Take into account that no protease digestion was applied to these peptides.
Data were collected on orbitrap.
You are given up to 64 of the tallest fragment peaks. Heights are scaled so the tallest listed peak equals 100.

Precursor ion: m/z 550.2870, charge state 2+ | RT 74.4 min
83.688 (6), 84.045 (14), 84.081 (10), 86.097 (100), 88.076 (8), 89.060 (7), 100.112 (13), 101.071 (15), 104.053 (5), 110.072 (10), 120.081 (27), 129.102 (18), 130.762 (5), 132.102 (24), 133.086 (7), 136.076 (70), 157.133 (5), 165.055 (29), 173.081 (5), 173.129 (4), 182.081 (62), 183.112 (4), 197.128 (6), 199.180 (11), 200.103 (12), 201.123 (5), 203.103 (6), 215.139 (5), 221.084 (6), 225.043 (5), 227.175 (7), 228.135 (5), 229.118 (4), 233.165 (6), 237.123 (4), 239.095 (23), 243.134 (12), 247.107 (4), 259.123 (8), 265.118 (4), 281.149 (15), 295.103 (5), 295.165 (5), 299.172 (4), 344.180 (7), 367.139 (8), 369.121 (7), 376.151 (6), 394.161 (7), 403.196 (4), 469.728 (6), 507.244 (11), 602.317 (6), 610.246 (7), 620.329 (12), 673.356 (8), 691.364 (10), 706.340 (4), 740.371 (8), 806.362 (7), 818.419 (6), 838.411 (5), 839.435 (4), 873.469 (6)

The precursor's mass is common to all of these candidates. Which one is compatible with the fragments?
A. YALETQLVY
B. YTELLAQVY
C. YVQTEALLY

B fits best. b and y ions matched: 3 for A, 7 for B and 2 for C.

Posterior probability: 0.99
Fragment ions: 84.045 = immonium E-H2O, 86.097 = immonium L/I, 101.071 = immonium Q, 136.076 = immonium Y, 182.081 = y1, 199.180 = internal LL-CO, 200.103 = internal AQ, 215.139 = internal EL-CO, 227.175 = internal LL, 228.135 = internal QV, 237.123 = a2, 243.134 = internal EL, 247.107 = b2-H2O, 265.118 = b2, 281.149 = y2, 299.172 = internal AQV, 344.180 = internal TEL, 376.151 = b3-H2O, 394.161 = b3, 507.244 = b4, 602.317 = b5-H2O, 620.329 = b5, 673.356 = b6-H2O, 691.364 = b6